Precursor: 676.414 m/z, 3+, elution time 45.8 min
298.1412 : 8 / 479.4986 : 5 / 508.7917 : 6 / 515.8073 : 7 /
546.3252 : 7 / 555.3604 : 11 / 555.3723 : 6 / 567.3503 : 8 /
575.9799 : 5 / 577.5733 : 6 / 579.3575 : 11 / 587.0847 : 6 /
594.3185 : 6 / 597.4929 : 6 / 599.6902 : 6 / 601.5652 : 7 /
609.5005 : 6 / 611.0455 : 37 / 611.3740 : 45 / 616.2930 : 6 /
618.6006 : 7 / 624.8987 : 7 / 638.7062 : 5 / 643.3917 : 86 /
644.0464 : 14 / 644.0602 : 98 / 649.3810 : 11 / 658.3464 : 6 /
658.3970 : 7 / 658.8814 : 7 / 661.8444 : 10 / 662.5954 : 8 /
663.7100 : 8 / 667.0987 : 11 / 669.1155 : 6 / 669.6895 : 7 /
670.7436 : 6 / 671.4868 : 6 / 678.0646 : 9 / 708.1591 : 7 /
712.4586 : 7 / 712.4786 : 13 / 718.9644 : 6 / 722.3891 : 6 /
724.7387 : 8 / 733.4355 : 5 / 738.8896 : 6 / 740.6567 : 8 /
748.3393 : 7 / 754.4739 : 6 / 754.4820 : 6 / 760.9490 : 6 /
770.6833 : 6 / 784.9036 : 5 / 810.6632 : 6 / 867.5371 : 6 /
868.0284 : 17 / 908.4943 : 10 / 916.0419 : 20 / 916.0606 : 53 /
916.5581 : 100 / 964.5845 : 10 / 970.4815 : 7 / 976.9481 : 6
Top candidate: VPPPEALSKPLSVPTRLLL
Certainty: 0.90
Elemental formula: C95H163N23O25
Cleavages seen: 7 of 18
Species: Mus musculus
Fragment matches: b10++ 508.7917, y17+++ 611.0455, y18+++ 643.3917, b13-H2O++ 649.3810, b13++ 658.3970, prec-NH3+++ 670.7436, y6 712.4786, y13++ 718.9644, y14++ 754.4820, y16++ 867.5371, y17++ 916.0606, y17++ isotope 916.5581, y18++ 964.5845

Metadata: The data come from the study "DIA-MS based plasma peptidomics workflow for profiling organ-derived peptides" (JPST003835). Material from Mus musculus was analysed. Protease treatment was omitted before the peptides were measured. MS/MS acquired on timsTOF HT.